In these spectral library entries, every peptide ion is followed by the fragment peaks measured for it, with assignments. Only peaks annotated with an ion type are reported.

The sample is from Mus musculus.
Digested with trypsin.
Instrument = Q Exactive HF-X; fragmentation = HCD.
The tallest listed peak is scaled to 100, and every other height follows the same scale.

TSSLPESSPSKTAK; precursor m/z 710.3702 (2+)
129.103;22.43% = y1-H2O
147.113;11.85% = y1
189.087;11.18% = b2
258.108;60.50% = b3-H2O
276.119;29.84% = b3
359.156;30.39% = int. SSPS
371.193;18.56% = b4-H2O
516.272;45.93% = y10++
572.813;5.24% = y11++
631.378;10.83% = y6
718.414;5.52% = y7
805.441;13.08% = y8
934.487;7.08% = y9
1031.536;100.00% = y10
Conf.: very high, 99%